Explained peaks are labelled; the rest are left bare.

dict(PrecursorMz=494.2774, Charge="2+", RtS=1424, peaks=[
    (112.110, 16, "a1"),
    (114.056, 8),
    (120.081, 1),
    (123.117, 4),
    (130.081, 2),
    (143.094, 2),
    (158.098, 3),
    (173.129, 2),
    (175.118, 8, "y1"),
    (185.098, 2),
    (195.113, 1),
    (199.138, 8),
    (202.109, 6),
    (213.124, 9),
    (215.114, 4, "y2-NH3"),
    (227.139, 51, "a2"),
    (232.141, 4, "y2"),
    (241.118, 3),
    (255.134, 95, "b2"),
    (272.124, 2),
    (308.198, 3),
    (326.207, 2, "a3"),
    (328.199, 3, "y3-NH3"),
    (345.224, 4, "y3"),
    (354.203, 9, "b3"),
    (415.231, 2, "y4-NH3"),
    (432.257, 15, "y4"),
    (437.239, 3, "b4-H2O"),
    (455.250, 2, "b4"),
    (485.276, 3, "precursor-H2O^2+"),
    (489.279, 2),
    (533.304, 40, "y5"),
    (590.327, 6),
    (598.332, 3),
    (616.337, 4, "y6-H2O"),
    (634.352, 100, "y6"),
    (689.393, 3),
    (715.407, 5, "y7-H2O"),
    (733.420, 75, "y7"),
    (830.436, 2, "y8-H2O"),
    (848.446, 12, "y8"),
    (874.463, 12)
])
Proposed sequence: [Delta:H(2)C(2)]-LDVTTSIGR (high)
Explained intensity: 85%
Stretches of unproven order: none

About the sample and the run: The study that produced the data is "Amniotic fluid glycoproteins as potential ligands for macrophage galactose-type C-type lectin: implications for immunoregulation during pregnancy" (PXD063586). Organism: Homo sapiens. The peptides result from digestion with trypsin. Which instrument? Orbitrap Exploris 480.